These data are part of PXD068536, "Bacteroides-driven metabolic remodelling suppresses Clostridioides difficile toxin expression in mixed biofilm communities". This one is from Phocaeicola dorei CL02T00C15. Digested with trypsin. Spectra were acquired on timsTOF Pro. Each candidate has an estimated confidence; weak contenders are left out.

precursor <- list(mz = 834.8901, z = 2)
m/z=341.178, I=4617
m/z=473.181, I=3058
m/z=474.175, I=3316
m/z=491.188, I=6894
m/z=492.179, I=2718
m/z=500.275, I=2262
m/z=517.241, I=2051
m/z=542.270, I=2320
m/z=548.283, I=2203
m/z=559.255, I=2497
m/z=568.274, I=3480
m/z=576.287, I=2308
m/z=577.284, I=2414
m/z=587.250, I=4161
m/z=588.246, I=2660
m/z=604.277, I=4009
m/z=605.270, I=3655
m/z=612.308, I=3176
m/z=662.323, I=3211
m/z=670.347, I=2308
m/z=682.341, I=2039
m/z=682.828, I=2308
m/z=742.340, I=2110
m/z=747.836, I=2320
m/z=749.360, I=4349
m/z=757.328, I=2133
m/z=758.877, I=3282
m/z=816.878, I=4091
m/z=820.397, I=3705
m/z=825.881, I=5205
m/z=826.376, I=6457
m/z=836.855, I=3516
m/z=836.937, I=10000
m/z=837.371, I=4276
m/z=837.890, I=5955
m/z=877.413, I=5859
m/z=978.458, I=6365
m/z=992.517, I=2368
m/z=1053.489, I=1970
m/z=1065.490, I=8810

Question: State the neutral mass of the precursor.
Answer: Take the m/z, subtract 1.00728, multiply what remains by 2, and you get 1667.766 Da.

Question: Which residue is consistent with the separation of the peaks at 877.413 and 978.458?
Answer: Gap 101.045: threonine (T), residue mass 101.048.

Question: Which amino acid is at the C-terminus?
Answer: Arginine (R).

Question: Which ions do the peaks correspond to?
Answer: b5-H2O at 473.181; b5-NH3 at 474.175; b5 at 491.188; y4 at 548.283; b6-NH3 at 587.250; b6 at 604.277; y5 at 662.323; y13(2+) at 682.341; y6 at 749.360; y7 at 820.397; precursor-H2O(2+) at 825.881; precursor-NH3(2+) at 826.376; y8 at 877.413; y9 at 978.458; y10 at 1065.490

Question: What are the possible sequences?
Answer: SSMNALSTGASNPFER
Reliability: near certain, 99%

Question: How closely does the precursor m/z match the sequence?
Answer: The calculated m/z comes out at 834.8859, for an error of +5.0 ppm.